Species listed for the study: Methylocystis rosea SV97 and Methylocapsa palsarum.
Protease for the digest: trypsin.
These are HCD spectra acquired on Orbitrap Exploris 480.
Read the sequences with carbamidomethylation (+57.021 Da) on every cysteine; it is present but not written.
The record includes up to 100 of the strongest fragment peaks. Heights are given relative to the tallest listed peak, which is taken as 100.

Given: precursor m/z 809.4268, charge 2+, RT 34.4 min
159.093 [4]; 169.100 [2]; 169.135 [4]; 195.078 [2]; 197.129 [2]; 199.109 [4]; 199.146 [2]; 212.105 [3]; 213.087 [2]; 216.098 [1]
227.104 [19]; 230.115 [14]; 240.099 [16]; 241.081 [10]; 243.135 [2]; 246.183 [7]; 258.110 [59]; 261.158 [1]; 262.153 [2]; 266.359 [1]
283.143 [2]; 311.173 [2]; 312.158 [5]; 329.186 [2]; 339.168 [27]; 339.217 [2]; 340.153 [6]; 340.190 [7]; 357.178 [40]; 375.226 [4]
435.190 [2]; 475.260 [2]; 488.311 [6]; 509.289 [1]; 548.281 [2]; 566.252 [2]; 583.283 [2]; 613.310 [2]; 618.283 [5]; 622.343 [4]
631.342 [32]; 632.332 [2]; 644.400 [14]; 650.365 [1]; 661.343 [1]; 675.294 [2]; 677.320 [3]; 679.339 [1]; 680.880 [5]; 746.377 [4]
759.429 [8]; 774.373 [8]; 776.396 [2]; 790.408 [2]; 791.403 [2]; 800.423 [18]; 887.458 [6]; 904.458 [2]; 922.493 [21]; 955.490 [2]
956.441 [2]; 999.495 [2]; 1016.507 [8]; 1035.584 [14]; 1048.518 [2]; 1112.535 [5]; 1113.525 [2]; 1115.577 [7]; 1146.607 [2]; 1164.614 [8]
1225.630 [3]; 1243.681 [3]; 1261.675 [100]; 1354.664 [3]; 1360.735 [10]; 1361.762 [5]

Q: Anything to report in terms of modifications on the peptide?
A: No modifications to list.

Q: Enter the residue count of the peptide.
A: Residues: 14.

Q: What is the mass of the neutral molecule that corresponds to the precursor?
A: A neutral mass of 1616.839 Da follows from (m/z − 1.00728) × 2.

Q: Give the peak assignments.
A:
246.18 → y2 +VK
375.23 → y3 +E
488.31 → y4 +I
644.40 → y6 +GV
759.43 → y7 +D
922.49 → y8 +Y
1035.58 → y9 +I
1164.61 → y10 +E
1261.68 → y11 +P
631.34 → y11 2+
1360.74 → y12 +V
680.88 → y12 2+
258.11 → b2 +QE
357.18 → b3 +V
509.29 → y9-H2O 2+
1146.61 → y10-H2O
622.34 → y11-H2O 2+
240.10 → b2-H2O
241.08 → b2-NH3
339.17 → b3-H2O
340.15 → b3-NH3
566.25 → b5-NH3
679.34 → b6-NH3
956.44 → b8-H2O
1112.54 → b10-H2O
1113.53 → b10-NH3
1225.63 → b11-H2O
1354.66 → b12-H2O
230.12 → a2
329.19 → a3
800.42 → precursor-H2O 2+
169.14 → int(VP-CO)
197.13 → int(VP)
199.11 → int(PE-CO)
227.10 → int(PE)
243.14 → int(EI)
340.19 → int(PEI)
435.19 → int(YDGV)
618.28 → int(PEIYD)

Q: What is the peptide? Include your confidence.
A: QEVPEIYDGVIEVK 99%

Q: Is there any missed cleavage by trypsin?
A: Count: 0.

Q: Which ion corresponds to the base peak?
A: The signal at m/z 1261.675 corresponds to y11, namely the last 11 residues (PEIYDGVIEVK), charge 1+.

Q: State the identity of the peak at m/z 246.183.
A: m/z 246.183 corresponds to y2, i.e. the last 2 residues (VK), charge 1+.